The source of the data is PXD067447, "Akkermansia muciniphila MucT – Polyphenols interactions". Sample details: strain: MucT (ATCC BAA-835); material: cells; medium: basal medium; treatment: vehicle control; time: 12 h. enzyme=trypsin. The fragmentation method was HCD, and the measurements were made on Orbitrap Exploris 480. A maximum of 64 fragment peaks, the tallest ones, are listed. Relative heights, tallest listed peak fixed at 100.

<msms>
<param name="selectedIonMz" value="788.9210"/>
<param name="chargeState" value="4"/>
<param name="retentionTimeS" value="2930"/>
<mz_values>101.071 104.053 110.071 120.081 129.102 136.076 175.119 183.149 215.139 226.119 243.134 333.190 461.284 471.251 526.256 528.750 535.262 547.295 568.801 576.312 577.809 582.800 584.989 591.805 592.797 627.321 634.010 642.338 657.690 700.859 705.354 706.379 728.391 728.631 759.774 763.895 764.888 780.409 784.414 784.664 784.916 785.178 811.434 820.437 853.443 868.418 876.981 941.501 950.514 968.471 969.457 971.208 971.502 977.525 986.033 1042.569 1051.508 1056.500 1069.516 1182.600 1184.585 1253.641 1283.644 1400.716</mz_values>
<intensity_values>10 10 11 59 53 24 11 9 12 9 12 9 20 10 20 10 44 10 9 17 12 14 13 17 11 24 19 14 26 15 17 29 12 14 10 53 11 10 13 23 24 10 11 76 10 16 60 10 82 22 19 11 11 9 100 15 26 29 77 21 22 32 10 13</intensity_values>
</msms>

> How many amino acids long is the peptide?
The peptide has 27 residues.

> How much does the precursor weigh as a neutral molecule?
3151.655 Da, obtained as 4 × (m/z − 1.00728).

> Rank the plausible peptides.
LEERPIDDTIAFLIDKVKSTYEDKASR
Certainty: secure

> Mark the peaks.
175.119 = y1 +R, 333.190 = y3 +AS, 461.284 = y4 +K, 576.312 = y5 +D, 705.354 = y6 +E, 868.418 = y7 +Y, 969.457 = y8 +T, 1056.500 = y9 +S, 528.750 = y9^2+, 1184.585 = y10 +K, 592.797 = y10^2+, 642.338 = y11^2+ +V, 706.379 = y12^2+ +K, 471.251 = y12^3+, 763.895 = y13^2+ +D, 820.437 = y14^2+ +I, 547.295 = y14^3+, 876.981 = y15^2+ +L, 584.989 = y15^3+, 950.514 = y16^2+ +F, 634.010 = y16^3+, 986.033 = y17^2+ +A, 657.690 = y17^3+, 1042.569 = y18^2+ +I, 728.391 = y25^4+, 243.134 = b2 +LE, 853.443 = b7, 968.471 = b8 +D, 1069.516 = b9 +T, 535.262 = b9^2+, 1182.600 = b10 +I, 591.805 = b10^2+, 1253.641 = b11 +A, 627.321 = b11^2+, 1400.716 = b12 +F, 700.859 = b12^2+, 811.434 = y14-H2O^2+, 941.501 = y16-H2O^2+, 977.525 = y17-NH3^2+, 1051.508 = b9-H2O, 526.256 = b9-H2O^2+, 582.800 = b10-H2O^2+, 215.139 = a2, 784.414 = precursor-H2O^4+, 784.664 = precursor-NH3^4+, 120.081 = imm(F), 136.076 = imm(Y), 784.916 = precursor-NH3^4+ 13C